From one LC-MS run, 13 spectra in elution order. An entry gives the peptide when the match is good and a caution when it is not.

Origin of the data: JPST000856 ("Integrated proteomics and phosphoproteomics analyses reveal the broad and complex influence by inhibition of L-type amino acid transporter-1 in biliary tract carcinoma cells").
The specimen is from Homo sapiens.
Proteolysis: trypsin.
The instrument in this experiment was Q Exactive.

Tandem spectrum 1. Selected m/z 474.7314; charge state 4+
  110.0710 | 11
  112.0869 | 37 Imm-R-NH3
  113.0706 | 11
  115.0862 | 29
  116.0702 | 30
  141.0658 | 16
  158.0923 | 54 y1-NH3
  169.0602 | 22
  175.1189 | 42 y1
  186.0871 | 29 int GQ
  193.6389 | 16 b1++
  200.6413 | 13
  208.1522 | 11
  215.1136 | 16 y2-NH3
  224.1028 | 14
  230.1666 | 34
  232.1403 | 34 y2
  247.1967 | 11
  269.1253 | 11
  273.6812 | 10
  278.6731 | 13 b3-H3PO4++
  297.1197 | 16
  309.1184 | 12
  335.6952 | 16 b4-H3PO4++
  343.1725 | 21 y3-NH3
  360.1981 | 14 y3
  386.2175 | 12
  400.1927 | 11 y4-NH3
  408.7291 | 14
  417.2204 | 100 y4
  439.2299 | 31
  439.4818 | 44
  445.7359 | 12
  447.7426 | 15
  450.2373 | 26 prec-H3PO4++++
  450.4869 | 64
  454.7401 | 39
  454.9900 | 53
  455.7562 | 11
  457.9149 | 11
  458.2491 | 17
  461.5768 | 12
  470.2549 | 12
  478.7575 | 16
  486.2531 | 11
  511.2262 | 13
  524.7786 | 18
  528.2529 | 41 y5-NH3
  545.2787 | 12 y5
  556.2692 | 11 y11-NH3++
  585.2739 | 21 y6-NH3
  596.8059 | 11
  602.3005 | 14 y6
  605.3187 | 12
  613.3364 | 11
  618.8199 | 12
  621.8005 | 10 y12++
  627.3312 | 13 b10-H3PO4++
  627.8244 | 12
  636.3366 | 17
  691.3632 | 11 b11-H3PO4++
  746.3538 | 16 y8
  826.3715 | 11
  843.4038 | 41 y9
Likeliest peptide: [TMT6plex]-RTS[Phospho]NERPGSGQGQGR [75%]; or [TMT6plex]-RT[Phospho]SNERPGSGQGQGR [25%]
From protein: Smad nuclear-interacting protein 1 (SNIP1, Q8TAD8) | Observed mass: 1894.896 Da

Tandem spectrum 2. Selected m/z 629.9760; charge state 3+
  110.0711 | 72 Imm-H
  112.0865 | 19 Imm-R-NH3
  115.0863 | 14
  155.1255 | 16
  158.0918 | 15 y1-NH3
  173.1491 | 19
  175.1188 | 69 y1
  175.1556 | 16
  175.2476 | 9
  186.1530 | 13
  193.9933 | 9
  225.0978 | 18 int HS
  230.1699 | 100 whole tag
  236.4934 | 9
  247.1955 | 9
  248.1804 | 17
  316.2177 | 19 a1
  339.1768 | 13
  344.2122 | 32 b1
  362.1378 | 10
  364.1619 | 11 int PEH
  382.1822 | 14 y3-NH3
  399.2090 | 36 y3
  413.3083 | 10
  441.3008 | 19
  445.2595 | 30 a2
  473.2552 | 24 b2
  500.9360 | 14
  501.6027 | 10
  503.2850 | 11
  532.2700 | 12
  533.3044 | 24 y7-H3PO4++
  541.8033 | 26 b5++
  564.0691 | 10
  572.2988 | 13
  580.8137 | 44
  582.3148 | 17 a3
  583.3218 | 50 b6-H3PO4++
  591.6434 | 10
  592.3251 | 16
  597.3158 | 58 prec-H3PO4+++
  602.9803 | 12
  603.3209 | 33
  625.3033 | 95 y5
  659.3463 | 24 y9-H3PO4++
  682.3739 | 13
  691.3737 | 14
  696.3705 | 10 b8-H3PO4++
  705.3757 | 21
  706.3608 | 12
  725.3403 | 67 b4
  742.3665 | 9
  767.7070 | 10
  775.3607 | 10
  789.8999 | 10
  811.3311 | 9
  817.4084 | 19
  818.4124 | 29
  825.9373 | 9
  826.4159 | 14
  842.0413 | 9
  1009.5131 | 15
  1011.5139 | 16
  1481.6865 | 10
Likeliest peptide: [TMT6plex]-NEHDK[TMT6plex]T[Phospho]PEHSR [99%]
From protein: Paired amphipathic helix protein Sin3b (SIN3B, O75182) | Observed mass: 1886.906 Da | Order not fixed by the main ion series: H3-D4, P7-E8, H9-S10

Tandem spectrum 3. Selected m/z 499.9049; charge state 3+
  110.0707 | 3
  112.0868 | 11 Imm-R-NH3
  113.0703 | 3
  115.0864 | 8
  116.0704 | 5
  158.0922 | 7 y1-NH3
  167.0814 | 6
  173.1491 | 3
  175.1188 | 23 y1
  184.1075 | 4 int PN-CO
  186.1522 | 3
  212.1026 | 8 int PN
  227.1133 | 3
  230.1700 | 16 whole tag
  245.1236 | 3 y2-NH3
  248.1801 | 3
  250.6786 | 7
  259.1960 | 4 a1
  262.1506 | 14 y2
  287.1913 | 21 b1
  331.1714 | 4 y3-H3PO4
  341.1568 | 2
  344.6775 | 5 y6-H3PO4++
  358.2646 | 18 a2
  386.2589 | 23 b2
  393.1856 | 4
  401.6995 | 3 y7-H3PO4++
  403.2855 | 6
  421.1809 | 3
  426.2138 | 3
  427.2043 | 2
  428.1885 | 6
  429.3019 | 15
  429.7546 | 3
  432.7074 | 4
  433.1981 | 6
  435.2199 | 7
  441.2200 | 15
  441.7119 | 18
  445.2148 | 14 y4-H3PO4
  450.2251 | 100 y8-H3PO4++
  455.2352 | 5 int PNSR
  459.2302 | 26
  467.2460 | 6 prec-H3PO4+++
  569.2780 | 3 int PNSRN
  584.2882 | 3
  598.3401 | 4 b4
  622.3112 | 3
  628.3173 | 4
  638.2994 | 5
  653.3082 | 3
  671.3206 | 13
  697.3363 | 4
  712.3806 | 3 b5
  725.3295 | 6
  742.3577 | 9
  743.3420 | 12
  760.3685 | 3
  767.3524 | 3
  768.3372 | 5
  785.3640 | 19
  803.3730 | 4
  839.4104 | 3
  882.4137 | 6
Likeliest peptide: [TMT6plex]-GVDPNSRNS[Phospho]SR [90%]
From protein: Jupiter microtubule associated homolog 1 (JPT1, Q9UK76) | Observed mass: 1496.693 Da | Order not fixed by the main ion series: D3-P4, S6-S9

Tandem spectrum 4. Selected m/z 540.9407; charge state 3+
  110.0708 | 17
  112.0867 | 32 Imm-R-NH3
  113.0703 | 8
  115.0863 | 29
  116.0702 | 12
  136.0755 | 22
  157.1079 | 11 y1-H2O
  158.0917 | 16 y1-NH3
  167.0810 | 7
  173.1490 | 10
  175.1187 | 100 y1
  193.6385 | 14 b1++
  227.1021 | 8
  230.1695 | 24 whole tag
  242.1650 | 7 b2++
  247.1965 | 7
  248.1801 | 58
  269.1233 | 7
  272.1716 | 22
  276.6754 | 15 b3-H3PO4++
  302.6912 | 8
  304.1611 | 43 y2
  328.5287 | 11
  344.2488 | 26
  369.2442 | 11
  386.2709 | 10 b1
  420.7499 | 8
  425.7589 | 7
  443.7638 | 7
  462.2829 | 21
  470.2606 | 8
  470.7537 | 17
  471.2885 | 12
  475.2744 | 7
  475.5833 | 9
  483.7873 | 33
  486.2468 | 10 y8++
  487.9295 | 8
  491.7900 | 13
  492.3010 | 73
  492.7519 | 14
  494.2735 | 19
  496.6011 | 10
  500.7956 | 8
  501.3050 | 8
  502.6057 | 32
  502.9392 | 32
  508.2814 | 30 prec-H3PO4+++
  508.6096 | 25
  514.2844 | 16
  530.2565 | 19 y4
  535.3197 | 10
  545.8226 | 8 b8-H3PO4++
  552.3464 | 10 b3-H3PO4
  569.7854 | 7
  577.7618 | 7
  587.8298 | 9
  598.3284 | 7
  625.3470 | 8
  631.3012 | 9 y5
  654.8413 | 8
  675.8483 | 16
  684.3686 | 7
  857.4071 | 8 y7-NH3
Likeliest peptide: [TMT6plex]-RPS[Phospho]PSRTPEER [99%]
From protein: Nuclear factor related to kappa-B-binding protein (NFRKB, Q6P4R8) | Observed mass: 1619.800 Da | Order not fixed by the main ion series: P4-R6, P8-E9

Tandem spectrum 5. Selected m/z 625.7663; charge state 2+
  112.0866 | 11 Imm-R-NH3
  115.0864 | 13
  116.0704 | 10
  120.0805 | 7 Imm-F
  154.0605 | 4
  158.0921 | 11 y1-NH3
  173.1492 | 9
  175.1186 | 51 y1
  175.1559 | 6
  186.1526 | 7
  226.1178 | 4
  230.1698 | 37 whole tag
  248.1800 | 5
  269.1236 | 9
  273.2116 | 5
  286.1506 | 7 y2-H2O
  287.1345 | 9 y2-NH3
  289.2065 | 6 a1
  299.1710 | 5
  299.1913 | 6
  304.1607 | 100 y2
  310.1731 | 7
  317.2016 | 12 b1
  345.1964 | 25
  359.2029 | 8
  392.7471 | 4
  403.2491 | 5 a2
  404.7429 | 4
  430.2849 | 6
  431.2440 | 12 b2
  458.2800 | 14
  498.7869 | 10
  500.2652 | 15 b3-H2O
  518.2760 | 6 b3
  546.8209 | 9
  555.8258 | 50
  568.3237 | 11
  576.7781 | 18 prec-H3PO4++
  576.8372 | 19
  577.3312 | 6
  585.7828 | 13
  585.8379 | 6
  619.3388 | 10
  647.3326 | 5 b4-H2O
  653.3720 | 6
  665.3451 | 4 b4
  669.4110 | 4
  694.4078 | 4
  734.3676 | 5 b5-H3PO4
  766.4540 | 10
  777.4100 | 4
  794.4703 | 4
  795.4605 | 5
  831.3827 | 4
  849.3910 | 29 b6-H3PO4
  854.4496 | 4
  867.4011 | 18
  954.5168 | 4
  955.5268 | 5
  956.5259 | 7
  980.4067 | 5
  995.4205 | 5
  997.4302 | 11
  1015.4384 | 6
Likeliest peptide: [TMT6plex]-SNSFS[Phospho]DER [70%]; or [TMT6plex]-SNS[Phospho]FSDER [25%]
From protein: Neuroblast differentiation-associated protein AHNAK (AHNAK, Q09666) | Observed mass: 1249.518 Da

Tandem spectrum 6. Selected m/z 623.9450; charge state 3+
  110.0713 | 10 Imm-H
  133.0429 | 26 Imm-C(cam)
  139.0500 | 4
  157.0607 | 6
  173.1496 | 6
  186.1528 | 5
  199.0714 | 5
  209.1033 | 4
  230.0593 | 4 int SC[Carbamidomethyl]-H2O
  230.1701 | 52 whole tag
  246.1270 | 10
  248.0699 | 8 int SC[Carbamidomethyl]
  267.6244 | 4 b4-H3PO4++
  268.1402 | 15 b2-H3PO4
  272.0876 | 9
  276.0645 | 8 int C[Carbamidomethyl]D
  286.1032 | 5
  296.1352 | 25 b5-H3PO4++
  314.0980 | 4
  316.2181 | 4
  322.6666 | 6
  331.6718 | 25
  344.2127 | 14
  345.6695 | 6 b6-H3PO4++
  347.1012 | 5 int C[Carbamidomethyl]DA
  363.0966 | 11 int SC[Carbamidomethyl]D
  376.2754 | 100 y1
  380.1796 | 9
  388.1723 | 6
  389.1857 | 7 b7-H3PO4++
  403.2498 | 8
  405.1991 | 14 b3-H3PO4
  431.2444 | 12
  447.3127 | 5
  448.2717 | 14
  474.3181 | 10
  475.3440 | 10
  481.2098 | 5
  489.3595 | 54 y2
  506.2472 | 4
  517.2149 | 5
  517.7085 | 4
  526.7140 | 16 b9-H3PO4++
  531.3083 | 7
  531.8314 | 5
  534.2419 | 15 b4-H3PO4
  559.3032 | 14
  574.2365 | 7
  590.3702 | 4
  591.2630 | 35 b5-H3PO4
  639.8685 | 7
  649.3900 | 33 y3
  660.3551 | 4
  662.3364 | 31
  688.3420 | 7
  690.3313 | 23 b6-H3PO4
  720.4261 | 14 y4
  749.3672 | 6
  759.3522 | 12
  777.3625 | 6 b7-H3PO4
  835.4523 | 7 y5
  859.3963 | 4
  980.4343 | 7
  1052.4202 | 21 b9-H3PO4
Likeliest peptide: [Acetyl]-S[Phospho]RHEGVSC[Carbamidomethyl]DAC[Carbamidomethyl]LK[TMT6plex] [99%]
From protein: E3 ubiquitin-protein ligase KCMF1 (KCMF1, Q9P0J7) | Observed mass: 1868.813 Da | Order not fixed by the main ion series: S1-C8

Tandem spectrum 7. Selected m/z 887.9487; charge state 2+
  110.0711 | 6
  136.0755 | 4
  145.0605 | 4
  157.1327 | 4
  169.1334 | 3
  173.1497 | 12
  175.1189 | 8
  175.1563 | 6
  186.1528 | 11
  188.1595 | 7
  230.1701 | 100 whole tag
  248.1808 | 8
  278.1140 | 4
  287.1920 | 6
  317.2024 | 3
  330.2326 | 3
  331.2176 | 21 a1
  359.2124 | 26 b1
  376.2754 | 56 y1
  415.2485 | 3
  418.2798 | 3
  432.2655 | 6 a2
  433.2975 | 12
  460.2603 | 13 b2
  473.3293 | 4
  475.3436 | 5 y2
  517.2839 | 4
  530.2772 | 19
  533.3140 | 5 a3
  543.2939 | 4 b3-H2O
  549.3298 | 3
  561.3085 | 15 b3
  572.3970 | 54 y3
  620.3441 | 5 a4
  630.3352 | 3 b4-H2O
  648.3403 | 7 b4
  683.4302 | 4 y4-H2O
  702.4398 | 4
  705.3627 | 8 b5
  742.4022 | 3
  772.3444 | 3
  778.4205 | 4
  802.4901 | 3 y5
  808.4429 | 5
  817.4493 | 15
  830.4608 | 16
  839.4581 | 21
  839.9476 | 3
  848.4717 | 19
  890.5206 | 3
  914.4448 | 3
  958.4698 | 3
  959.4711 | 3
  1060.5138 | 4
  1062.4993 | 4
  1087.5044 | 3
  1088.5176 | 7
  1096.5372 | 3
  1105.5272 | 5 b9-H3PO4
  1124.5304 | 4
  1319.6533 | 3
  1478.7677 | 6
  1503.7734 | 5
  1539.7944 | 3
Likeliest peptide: [TMT6plex]-ETTSGTS[Phospho]TEPVK[TMT6plex] [55%]; or [TMT6plex]-ETTSGT[Phospho]STEPVK[TMT6plex] [40%]
From protein: Cyclin-dependent kinase 12 (CDK12, Q9NYV4) | Observed mass: 1773.883 Da

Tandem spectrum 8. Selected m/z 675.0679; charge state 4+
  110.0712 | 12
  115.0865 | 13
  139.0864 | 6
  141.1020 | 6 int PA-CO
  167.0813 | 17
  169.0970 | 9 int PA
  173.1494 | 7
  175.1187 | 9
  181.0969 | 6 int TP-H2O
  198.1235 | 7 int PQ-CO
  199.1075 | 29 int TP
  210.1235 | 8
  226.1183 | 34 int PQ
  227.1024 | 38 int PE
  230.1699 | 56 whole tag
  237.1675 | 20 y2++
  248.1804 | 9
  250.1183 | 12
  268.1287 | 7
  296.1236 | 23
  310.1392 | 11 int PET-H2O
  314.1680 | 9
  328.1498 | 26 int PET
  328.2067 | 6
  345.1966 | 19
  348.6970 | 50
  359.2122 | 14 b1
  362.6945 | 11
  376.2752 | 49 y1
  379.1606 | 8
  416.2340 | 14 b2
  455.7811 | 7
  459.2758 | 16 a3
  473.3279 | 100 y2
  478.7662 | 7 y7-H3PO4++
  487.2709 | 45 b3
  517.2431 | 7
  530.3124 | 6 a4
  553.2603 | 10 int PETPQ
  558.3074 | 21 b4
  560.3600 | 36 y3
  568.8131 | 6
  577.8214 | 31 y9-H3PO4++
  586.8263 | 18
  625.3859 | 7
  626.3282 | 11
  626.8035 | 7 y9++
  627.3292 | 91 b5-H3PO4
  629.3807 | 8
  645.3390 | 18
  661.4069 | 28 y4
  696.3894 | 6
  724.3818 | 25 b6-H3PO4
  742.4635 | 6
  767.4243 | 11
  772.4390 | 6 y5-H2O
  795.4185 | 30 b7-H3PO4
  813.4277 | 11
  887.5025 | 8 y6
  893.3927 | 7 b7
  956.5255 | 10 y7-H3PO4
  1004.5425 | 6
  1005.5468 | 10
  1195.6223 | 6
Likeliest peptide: [TMT6plex]-EGAAS[Phospho]PAPETPQPTS[Phospho]PETSPK[TMT6plex] [65%]; or [TMT6plex]-EGAASPAPET[Phospho]PQPTS[Phospho]PETSPK[TMT6plex] [30%]
From protein: Coiled-coil domain-containing protein 9 (CCDC9, Q9Y3X0) | Observed mass: 2696.242 Da

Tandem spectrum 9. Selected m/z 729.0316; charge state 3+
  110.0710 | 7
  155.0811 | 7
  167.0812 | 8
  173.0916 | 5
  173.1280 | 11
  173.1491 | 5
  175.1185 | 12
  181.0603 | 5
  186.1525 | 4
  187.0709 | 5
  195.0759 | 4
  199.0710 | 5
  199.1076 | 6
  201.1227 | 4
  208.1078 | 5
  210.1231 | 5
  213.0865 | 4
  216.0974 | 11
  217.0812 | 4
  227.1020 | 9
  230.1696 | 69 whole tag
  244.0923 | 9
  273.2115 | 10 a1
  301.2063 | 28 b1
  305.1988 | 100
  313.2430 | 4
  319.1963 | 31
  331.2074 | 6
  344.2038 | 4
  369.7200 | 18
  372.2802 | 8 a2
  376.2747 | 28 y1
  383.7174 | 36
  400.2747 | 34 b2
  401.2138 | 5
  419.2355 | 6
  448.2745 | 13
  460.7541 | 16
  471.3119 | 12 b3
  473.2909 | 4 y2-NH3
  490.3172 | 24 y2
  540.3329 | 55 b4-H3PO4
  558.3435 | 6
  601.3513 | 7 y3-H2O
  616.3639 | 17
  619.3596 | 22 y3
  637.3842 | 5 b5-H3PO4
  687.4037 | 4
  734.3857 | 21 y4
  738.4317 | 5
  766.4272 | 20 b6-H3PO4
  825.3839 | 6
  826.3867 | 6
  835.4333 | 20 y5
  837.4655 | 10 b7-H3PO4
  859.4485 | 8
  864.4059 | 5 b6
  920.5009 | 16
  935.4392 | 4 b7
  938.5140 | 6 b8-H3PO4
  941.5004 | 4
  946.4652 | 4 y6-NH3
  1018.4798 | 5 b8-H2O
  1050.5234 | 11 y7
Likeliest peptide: [TMT6plex]-AVAS[Phospho]PEATVSQTDENK[TMT6plex] [99%]
Observed mass: 2184.073 Da | Order not fixed by the main ion series: S4-E6, T8-V9, S10-Q11

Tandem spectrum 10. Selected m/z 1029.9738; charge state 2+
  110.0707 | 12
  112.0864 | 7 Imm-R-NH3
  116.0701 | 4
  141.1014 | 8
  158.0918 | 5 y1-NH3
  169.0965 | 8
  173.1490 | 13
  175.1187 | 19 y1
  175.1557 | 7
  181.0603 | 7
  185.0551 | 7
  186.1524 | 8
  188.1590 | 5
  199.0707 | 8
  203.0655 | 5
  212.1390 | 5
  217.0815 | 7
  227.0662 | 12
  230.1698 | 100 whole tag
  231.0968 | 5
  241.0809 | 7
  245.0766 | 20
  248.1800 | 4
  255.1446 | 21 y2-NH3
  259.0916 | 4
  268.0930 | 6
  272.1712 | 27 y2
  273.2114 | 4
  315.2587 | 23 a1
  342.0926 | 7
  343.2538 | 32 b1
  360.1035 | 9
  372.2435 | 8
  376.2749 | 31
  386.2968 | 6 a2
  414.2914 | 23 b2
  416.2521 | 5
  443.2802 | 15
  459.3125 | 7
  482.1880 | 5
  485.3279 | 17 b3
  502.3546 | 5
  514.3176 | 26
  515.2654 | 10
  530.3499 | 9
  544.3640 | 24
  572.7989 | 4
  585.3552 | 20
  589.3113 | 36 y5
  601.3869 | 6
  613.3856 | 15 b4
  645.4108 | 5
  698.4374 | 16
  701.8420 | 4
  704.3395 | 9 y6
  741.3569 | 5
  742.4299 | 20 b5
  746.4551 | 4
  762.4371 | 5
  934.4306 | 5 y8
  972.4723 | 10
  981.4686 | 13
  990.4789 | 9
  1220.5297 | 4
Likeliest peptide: [TMT6plex]-LAAQES[Phospho]SETEDMSVPR [50%]; or [TMT6plex]-LAAQESS[Phospho]ETEDMSVPR [40%]
From protein: WASH complex subunit 2A (WASHC2A, Q641Q2) | Observed mass: 2057.933 Da

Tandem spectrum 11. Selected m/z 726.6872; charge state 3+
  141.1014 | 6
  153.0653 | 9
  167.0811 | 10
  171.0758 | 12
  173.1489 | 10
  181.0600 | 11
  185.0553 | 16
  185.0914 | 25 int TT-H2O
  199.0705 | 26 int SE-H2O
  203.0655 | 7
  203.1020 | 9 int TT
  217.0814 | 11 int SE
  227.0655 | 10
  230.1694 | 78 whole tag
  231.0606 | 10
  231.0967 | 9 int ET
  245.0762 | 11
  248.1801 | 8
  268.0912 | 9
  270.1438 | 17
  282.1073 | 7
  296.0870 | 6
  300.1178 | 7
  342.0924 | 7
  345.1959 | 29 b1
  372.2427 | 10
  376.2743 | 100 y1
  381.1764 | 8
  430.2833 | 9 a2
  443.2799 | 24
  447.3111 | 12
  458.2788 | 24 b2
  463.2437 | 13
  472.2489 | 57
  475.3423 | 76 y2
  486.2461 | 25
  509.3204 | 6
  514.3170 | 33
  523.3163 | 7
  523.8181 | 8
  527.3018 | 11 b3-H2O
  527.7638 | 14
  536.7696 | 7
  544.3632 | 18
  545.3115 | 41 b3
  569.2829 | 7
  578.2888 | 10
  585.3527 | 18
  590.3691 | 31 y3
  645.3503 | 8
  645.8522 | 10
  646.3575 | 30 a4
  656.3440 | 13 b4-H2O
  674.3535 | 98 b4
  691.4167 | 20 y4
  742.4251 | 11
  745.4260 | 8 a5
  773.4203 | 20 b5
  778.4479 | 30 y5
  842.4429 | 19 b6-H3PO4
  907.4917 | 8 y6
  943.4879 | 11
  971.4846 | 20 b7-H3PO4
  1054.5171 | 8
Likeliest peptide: [TMT6plex]-DLSEVS[Phospho]ETTESTDVK[TMT6plex] [98%]
From protein: N-alpha-acetyltransferase 10 (NAA10, P41227) | Observed mass: 2177.040 Da | Order not fixed by the main ion series: S6-T9

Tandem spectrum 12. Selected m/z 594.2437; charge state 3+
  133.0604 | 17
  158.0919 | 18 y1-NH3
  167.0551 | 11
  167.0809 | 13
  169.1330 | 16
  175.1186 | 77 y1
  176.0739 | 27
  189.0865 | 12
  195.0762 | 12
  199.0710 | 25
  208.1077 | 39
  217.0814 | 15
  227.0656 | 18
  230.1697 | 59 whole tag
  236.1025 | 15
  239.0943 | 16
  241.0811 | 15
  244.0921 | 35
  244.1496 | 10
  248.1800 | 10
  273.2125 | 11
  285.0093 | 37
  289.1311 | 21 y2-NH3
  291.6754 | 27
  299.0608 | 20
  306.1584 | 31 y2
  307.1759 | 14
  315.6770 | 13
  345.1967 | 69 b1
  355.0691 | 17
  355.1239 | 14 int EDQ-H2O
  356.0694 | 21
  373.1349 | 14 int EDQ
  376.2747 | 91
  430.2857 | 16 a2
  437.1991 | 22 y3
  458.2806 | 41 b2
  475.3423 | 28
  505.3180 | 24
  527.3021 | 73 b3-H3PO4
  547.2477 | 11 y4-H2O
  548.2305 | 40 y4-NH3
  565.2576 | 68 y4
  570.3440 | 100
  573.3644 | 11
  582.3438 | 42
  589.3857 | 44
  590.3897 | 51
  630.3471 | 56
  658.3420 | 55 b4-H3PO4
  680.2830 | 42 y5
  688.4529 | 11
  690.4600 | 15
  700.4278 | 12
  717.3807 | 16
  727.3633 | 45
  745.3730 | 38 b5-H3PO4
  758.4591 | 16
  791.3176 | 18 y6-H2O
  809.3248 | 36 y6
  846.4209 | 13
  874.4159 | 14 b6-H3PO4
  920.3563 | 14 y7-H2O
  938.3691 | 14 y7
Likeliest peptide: [TMT6plex]-DLS[Phospho]MSEEDQMMR [90%]; or [TMT6plex]-DLSMS[Phospho]EEDQMMR [10%]
From protein: E3 ubiquitin-protein ligase HUWE1 (HUWE1, Q7Z6Z7) | Observed mass: 1779.709 Da | Order not fixed by the main ion series: S3-S5

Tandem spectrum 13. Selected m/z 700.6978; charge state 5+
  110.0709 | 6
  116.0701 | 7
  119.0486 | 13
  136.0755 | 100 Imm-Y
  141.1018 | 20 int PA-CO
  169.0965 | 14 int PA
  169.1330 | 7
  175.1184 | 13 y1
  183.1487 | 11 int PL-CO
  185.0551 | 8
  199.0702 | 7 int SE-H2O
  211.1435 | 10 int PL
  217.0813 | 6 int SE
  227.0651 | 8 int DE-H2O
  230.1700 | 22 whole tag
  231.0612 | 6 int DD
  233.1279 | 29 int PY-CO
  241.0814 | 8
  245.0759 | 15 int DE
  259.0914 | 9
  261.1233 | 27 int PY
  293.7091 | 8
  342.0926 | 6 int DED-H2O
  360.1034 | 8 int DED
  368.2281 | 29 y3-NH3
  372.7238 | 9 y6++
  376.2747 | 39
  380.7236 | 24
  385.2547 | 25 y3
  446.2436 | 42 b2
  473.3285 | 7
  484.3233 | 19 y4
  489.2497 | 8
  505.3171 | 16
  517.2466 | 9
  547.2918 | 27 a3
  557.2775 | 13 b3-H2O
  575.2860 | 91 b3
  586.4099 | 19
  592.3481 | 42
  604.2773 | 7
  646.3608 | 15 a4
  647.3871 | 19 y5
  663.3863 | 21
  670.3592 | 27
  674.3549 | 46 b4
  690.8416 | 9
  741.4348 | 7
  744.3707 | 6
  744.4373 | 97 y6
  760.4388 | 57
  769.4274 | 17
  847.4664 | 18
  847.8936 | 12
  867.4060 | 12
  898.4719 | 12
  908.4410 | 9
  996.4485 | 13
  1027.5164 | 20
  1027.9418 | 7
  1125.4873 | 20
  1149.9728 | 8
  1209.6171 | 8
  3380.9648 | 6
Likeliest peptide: [TMT6plex]-TDEVPAGGS[Phospho]RSEAEDEDDEDY[Phospho]VPYVPLR [35%]; or [TMT6plex]-TDEVPAGGSRS[Phospho]EAEDEDDEDY[Phospho]VPYVPLR [25%]; or [TMT6plex]-TDEVPAGGS[Phospho]RS[Phospho]EAEDEDDEDYVPYVPLR [25%]
From protein: Probable ATP-dependent RNA helicase DDX41 (DDX41, Q9UJV9) | Observed mass: 3498.453 Da